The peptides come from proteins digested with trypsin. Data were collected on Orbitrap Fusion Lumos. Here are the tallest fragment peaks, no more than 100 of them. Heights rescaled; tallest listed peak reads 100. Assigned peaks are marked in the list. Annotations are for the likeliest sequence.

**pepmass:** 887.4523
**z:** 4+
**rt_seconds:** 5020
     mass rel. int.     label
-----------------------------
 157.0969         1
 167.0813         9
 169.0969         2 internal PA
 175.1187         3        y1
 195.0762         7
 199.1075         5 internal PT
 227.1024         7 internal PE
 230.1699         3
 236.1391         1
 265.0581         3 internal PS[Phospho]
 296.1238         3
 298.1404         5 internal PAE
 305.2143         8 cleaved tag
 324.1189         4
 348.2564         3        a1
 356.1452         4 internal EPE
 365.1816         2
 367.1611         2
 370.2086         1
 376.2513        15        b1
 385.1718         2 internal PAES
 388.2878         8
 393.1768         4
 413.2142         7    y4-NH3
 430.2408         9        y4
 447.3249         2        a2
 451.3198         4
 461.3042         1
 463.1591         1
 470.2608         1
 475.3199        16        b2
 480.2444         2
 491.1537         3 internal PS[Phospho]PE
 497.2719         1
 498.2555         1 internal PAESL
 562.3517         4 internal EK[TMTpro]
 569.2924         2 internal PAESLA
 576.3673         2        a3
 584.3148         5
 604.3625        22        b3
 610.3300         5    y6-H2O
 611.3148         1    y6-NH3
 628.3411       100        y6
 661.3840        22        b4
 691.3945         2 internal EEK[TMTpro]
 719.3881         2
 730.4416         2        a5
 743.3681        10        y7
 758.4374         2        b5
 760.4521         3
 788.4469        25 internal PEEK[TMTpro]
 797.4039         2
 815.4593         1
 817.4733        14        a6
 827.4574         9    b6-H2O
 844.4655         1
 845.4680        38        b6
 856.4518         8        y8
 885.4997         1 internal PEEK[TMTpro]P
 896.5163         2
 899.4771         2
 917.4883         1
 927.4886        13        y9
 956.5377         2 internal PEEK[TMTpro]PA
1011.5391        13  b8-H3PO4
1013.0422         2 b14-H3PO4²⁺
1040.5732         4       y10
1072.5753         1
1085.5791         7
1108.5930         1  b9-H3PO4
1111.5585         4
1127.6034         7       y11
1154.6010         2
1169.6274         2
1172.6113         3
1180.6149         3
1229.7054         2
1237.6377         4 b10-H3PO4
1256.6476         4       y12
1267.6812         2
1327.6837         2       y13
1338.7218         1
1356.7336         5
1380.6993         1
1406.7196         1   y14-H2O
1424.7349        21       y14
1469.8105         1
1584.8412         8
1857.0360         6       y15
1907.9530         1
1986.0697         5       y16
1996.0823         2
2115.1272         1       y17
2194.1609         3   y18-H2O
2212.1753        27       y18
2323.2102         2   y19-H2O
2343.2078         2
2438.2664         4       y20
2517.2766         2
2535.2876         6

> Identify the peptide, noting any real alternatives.
[TMTpro]-AVEGPSPS[Phospho]PEPEEK[TMTpro]PAESLAIDPTPGTR
Est. probability: 0.95
Close rivals: none

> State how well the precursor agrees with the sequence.
Computed m/z 887.4520, giving +0.4 ppm error.